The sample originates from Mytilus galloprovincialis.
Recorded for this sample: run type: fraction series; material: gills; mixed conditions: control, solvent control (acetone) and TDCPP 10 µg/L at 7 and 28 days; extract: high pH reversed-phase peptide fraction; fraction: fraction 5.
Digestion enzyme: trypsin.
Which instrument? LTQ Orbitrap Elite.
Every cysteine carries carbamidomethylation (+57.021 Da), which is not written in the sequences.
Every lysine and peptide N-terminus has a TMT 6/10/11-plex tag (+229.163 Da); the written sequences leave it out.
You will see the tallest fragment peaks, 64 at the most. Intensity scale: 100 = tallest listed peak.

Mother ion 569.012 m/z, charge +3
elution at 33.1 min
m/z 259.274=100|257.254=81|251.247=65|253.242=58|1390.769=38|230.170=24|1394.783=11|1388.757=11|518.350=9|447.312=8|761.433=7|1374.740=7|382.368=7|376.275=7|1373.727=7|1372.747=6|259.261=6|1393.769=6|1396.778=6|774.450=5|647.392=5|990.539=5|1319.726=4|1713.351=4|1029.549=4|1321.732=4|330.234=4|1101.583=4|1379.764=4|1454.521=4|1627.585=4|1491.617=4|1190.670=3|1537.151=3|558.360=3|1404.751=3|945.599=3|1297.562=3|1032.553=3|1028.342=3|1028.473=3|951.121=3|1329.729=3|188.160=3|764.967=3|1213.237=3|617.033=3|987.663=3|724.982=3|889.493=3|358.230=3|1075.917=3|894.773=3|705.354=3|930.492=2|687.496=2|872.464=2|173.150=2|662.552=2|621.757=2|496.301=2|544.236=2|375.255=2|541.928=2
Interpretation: QKTQNEAAK
Match confidence: strong, 90%
Other possibilities: none close
Elemental formula: C65[13C]12H132N17[15N]3O22
Matched intensity: 13%
Backbone bonds with an ion: 8 of 8
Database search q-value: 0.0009
Source protein: VWFA domain-containing protein (MGAL_10B052808, A0A8B6CB10)
Protein positions: 166-174
Protein's organism: Mytilus galloprovincialis
Order not shown by the fragments: none
Annotation:
y1 376.275
y2 447.312
y3 518.350
y4 647.392
y5 761.433
y6 889.493
y7 990.539
b1 358.230
y6-NH3 872.464
a1 330.234
a2 687.496
whole tag 230.170